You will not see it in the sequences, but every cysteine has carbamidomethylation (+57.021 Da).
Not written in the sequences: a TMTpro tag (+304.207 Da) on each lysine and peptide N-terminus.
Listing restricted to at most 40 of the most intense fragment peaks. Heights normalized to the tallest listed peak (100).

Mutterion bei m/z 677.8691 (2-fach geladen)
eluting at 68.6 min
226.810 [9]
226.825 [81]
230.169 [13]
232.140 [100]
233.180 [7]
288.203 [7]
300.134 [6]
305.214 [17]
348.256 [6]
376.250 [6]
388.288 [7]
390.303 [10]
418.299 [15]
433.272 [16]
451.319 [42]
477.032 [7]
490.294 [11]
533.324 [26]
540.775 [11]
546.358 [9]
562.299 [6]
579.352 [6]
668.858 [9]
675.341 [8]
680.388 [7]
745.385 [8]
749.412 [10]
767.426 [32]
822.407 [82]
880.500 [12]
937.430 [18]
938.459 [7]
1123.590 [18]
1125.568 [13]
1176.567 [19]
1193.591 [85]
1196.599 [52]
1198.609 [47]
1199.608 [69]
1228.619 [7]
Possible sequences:
1. LDFSLQDGR: 99%
Precursor mass error: +1.7 ppm
Cleavages seen: 6 of 8
Protein: Uncharacterized RNA methyltransferase Bd2056 (Bd2056, Q6MLF5)
Position in protein: 74-82
Organism: Bdellovibrio bacteriovorus
Residues whose order the peaks leave open: Q6-D7, G8-R9
Labelled peaks: y_2 at 232.14; tag ion at 305.21; a_1 at 390.30; b_1 at 418.30; b_2 at 533.32; precursor-H2O²⁺ at 668.86; y_6 at 675.34; b_3 at 680.39; b_4-H2O at 749.41; b_4 at 767.43; y_7 at 822.41; b_5 at 880.50; y_8 at 937.43; b_7 at 1123.59

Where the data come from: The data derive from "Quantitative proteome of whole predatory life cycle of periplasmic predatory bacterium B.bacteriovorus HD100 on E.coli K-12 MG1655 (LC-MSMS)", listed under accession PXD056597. Sampled organism(s): Bdellovibrio bacteriovorus HD100. The digest was prepared with trypsin. Spectra were acquired on Orbitrap Fusion Lumos.